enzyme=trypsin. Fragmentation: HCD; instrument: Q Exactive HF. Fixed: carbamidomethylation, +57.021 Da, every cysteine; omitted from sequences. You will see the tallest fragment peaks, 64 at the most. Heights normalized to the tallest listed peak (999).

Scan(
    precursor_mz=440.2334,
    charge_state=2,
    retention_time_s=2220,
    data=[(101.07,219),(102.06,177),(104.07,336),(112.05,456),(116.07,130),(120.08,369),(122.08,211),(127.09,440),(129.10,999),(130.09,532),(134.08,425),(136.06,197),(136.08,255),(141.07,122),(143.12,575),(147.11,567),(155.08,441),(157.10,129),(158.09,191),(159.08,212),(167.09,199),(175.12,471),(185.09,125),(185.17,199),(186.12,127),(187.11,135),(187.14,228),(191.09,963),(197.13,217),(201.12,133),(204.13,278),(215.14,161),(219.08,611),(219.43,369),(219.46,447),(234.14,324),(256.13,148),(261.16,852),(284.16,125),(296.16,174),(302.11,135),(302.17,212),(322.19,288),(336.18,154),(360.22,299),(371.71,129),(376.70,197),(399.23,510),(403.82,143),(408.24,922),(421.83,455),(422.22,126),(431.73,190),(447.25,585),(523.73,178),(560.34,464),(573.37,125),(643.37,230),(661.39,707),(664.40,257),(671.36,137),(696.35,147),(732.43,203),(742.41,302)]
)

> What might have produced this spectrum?
M(ox)ATLSVGGK (secure, 99%)

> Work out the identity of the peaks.
129.10 → y1-H2O+
191.09 → a2+
408.24 → precursor-CH4SO++
261.16 → y3+
661.39 → y7+
219.08 → b2+
447.25 → y5+
147.11 → y1+
130.09 → y1-NH3+
560.34 → y6+
155.08 → b2-CH4SO+
360.22 → y4+
322.19 → y7-H2O++
204.13 → y2+
643.37 → y7-H2O+
302.17 → int TLS
732.43 → y8+
431.73 → precursor-NH3++
256.13 → b3-CH4SO+
187.11 → y2-NH3+
302.11 → b3-H2O+
186.12 → y2-H2O+
284.16 → int TLS-H2O

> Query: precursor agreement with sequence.
Theoretical m/z 440.2339; mass error -1.0 ppm.

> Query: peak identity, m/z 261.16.
Peak at m/z 261.16, assigned y3+: the last 3 residues (GGK), charge 1+.